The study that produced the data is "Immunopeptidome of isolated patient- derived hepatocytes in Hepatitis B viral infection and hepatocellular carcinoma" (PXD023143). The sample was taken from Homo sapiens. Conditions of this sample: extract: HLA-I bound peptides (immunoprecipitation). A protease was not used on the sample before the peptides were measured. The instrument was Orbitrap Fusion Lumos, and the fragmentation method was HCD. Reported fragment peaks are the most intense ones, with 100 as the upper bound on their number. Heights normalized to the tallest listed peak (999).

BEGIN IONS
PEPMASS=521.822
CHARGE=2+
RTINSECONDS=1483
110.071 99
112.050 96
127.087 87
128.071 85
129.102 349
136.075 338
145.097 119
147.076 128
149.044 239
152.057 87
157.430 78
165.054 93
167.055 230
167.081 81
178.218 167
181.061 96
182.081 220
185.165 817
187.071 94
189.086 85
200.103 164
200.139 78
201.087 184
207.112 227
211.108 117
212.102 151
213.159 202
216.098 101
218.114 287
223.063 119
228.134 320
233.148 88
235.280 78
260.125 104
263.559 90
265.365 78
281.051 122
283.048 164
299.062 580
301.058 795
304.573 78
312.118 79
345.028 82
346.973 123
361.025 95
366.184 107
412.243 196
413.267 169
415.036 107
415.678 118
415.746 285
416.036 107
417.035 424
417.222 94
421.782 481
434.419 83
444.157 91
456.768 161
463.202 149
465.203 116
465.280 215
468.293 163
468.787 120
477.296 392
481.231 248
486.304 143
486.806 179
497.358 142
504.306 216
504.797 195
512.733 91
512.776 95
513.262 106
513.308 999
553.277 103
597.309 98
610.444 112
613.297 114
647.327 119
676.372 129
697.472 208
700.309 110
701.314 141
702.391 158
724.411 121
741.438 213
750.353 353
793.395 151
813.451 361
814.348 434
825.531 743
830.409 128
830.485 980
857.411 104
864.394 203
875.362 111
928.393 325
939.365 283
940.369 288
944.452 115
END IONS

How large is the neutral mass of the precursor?
From (m/z − 1.00728) × 2 we get 1041.629 Da.

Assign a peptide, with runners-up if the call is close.
1. LVKRISQQA (0.99)

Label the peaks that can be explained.
185.165: a2+; 200.103: y2-H2O+; 201.087: y2-NH3+; 213.159: b2+; 218.114: y2+; 413.267: b7++; 415.746: y7++; 456.768: y8-NH3++; 465.280: y8++; 468.293: b8-H2O++; 468.787: b8-NH3++; 477.296: b8++; 497.358: b4+; 513.308: parent-NH3++; 610.444: b5+; 697.472: b6+; 702.391: y6+; 813.451: y7-NH3+; 825.531: b7+; 830.485: y7+

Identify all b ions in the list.
b2, b4, b5, b6, b7 and b8.

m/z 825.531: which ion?
m/z 825.531 represents b7+, namely the first 7 residues (LVKRISQ), charge 1+.

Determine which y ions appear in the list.
y2, y6, y7 and y8.